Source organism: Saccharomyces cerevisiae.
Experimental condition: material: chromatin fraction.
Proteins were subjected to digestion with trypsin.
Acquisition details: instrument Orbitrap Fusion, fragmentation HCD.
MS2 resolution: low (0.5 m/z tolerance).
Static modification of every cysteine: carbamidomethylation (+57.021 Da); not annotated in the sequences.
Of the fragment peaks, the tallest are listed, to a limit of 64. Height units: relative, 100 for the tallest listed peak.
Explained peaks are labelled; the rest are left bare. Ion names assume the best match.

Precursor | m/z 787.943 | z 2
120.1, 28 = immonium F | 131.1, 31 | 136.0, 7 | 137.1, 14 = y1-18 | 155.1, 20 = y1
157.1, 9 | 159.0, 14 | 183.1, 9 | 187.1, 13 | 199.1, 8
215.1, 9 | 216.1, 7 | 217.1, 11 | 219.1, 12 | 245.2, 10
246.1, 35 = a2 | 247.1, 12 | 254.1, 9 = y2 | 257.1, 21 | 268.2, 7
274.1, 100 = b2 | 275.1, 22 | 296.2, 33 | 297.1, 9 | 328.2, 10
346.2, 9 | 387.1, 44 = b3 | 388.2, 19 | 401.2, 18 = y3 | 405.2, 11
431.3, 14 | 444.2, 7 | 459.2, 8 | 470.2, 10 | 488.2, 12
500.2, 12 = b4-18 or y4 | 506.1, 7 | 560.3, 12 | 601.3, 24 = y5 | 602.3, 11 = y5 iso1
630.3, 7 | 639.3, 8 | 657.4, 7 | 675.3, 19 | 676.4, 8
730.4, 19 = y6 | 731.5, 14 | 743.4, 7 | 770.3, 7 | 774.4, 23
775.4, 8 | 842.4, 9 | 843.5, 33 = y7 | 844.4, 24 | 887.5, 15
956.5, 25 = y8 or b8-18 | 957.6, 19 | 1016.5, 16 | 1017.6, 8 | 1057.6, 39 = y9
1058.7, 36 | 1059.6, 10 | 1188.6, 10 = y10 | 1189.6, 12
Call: ICLMTLIETVFVK(+8.01)
Estimated probability: 0.99
Calculated mass: 1573.8703 Da
Intensity explained: 41%
Bonds covered: 9 of 12
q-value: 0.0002
Protein's organism: Saccharomyces cerevisiae
Neutral mass: 1573.871 Da
Residues whose order the peaks leave open: I1-C2, T5-L6, T9-V10